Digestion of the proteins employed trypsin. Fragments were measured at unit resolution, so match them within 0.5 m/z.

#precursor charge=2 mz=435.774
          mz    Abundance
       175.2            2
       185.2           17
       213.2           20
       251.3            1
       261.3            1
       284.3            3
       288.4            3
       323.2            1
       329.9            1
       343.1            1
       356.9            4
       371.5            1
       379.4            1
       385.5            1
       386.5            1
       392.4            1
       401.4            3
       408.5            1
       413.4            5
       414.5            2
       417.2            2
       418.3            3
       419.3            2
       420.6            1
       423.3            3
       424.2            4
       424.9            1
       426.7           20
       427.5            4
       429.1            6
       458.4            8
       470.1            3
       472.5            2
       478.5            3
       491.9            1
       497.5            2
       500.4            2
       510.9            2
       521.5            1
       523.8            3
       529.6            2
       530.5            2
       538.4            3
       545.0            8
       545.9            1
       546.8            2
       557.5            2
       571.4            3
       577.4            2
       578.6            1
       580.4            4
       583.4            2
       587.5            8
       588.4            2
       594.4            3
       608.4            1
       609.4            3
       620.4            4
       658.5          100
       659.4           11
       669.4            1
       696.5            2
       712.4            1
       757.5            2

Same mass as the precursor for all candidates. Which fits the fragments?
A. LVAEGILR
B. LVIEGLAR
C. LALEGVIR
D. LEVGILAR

A, namely LVAEGILR. Number of matched b and y ions: 15 for A, 8 for B, 8 for C and 6 for D.

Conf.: confident, 99%
Fragment matches:
a2	185.2
b2	213.2
b3	284.3
y2	288.4
y3	401.4
b4	413.4
b4 isotope	414.5
prec-H2O++	426.7
y4	458.4
b6	583.4
y5	587.5
y5 isotope	588.4
y6	658.5
y6 isotope	659.4